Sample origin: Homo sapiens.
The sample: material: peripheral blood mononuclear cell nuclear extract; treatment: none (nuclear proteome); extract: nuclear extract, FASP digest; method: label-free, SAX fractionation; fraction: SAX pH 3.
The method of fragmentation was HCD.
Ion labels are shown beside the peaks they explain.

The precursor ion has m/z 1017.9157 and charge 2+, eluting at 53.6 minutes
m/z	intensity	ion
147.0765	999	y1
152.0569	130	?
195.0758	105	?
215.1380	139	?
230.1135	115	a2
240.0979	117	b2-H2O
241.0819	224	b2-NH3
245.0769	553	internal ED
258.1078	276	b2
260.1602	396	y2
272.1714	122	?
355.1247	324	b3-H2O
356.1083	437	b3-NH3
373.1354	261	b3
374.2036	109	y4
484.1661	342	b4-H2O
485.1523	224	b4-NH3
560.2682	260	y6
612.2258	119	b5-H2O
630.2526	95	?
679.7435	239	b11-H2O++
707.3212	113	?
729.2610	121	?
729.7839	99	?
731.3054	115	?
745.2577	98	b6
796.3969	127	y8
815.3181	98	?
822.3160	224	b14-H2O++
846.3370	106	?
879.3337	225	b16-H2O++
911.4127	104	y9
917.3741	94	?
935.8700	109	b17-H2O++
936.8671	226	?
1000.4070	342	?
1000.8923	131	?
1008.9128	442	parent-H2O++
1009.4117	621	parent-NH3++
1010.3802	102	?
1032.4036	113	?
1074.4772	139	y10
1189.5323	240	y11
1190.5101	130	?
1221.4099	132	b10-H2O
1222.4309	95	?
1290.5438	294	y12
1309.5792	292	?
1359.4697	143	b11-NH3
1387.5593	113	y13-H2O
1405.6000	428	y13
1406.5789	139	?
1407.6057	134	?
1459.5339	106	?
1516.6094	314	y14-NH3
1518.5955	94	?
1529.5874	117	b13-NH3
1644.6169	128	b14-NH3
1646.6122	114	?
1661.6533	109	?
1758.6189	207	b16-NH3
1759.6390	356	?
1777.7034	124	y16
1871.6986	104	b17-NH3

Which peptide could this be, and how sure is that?
1) QEDEQDTDYDHVADGGLQ (confidence 0.99)

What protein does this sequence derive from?
Protein tyrosine phosphatase receptor type C-associated protein (PTPRCAP, Q14761), residues 107 to 124.

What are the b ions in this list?
b2, b3 and b6.

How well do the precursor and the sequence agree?
Expected m/z 1017.9116; deviation +4.0 ppm.

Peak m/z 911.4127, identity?
mz=911.4127; ion=y9; description=the last 9 residues (DHVADGGLQ), charge 1+